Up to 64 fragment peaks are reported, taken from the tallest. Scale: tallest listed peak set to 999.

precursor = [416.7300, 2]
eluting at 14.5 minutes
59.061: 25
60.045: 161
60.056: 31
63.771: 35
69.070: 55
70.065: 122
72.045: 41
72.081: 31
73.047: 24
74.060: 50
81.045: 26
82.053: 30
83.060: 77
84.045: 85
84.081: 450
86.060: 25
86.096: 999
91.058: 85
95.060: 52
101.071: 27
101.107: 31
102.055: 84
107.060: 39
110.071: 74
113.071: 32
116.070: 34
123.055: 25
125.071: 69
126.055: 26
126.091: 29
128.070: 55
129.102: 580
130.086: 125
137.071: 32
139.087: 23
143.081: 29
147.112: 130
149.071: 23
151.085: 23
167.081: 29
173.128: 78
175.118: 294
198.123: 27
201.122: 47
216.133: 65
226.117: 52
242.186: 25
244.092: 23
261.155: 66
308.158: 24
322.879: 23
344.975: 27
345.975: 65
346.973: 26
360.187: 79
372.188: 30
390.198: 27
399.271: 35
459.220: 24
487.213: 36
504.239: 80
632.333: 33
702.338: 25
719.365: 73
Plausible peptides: {"ISKNENK": "very strong, 99%"}
PTMs: none; Chemical formula: C34H61N11O13; Theoretical neutral mass: 831.4450 Da; Error: +0.5 ppm; Share of listed intensity explained: 63%; Bonds covered: 6 of 6; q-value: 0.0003; Source protein: Serine/threonine-protein kinase HRK1 (HRK1, Q08732); Residues: 542-548; Order taken from the database: none
Peak labels: 86.10 L/I immonium; 129.10 y1-H2O; 84.08 K-NH3 immonium; 60.05 S immonium; 147.11 y1; 130.09 y1-NH3; 84.05 E-H2O immonium; 102.06 E immonium; 504.24 y4; 360.19 y6(2+); 173.13 a2; 719.37 y6; 261.16 y2; 201.12 b2; 487.21 y4-NH3; 632.33 y5; 101.11 K immonium; 372.19 y3-H2O; 390.20 y3; 702.34 y6-NH3; 308.16 y5-NH3(2+); 459.22 internal SKNE

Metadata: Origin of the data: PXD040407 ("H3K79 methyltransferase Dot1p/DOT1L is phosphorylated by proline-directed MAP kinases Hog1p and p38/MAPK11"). The sample is from Saccharomyces cerevisiae. Sample conditions: material: purified Dot1p protein (gel band). The protein sample was treated with trypsin for digestion. The mass spectrometer used for acquisition was Q Exactive HF.